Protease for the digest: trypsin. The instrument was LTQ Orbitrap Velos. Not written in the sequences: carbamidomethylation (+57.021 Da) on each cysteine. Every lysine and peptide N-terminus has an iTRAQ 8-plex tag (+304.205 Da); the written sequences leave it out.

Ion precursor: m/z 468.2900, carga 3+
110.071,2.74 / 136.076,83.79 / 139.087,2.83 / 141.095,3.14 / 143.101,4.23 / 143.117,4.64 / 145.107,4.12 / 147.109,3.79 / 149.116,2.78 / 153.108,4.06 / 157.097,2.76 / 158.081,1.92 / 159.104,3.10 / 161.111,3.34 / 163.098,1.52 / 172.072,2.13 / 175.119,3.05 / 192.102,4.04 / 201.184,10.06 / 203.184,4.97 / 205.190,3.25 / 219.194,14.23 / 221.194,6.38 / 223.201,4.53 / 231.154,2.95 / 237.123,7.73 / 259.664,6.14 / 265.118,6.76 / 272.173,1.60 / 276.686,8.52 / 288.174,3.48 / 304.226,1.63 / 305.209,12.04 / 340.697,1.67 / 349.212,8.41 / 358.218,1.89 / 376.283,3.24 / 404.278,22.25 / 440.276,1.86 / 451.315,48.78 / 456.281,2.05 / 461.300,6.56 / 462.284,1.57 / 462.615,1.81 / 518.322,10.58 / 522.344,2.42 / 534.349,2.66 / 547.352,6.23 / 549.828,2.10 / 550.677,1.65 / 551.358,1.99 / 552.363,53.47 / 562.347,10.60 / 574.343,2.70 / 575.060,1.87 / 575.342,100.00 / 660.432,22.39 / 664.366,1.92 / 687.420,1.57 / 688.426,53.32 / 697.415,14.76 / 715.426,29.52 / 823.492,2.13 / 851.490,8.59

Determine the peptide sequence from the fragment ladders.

The precursor has m/z 468.2900 and charge 3+, which gives a neutral mass of 1401.848 Da.

The y ladder begins at 19.018 (water plus a proton) and is read from the C-terminus:
y1 451.315: +432.297 = K(+304.21)
y2 552.363: +101.048 = T
y3 715.426: +163.063 = Y
The whole peptide (MH+) lies 687.43 above the last y ion, matching residues left unassigned

From the N-terminus, the b series, with one proton (1.007) as its origin:
b1 404.278: +403.271 = V with the terminal +304.21
b2 461.300: +57.022 = G
b3 518.322: +57.022 = G
b4 575.342: +57.020 = G
b5 688.426: +113.084 = L/I
b6 851.490: +163.064 = Y
From the final b ion to the whole peptide (MH+ minus water): 533.35 = a mass that would fit K(+304.21) + T

The peptide matched here is VGGGIYTK; its mass is calculated as 1401.844 Da. The mass differences alone cannot distinguish L from I.

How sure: almost certain
Peak identities: 136.076 [Imm-Y]; 172.072 [internal-GGG]; 237.123 [internal-YT-CO]; 265.118 [internal-YT]; 276.686 [y2²⁺]; 305.209 [cleaved tag]; 349.212 [y3-H2O²⁺]; 358.218 [y3²⁺]; 376.283 [a1]; 404.278 [b1]; 451.315 [y1]; 461.300 [b2]; 462.284 [prec-H2O³⁺]; 462.615 [prec-NH3³⁺]; 518.322 [b3]; 534.349 [y2-H2O]; 547.352 [a4]; 552.363 [y2]; 575.342 [b4]; 660.432 [a5]; 688.426 [b5]; 697.415 [y3-H2O]; 715.426 [y3]; 823.492 [a6]; 851.490 [b6]